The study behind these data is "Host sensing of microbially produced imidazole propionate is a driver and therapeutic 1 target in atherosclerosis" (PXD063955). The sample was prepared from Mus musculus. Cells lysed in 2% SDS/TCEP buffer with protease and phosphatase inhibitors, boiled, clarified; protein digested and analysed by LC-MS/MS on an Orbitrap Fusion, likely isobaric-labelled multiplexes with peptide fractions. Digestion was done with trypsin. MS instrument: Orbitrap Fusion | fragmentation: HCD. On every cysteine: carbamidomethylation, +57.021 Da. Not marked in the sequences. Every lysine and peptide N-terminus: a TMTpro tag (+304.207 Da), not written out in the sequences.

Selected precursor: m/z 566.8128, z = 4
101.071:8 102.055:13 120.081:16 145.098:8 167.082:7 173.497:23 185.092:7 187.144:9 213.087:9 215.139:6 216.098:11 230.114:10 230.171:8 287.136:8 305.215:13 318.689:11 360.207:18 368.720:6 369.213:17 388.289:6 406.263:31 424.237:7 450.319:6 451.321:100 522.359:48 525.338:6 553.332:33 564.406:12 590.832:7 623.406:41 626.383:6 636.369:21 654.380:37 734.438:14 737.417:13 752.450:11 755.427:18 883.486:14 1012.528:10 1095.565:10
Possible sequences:
* TFTTQETITNAETAK | confident
Modifications: only the fixed ones | Elemental formula: C86[13C]14H164N20[15N]4O34 | Bonds covered: 10 of 14 | Observed mass: 2263.222 Da
Assigned peaks: imm(Q) = 101.071; imm(E) = 102.055; imm(F) = 120.081; int(TI-CO) = 187.144; int(TI) = 215.139; int(TN) = 216.098; int(TQ) = 230.114; int(TNA) = 287.136; cleaved tag = 305.215; b1+ = 406.263; y1+ = 451.321; y2+ = 522.359; a2+ = 525.338; b2+ = 553.332; y3+ = 623.406; a3+ = 626.383; b3-H2O+ = 636.369; b3+ = 654.380; y4-H2O+ = 734.438; b4-H2O+ = 737.417; y4+ = 752.450; b4+ = 755.427; b5+ = 883.486; b6+ = 1012.528; b7-H2O+ = 1095.565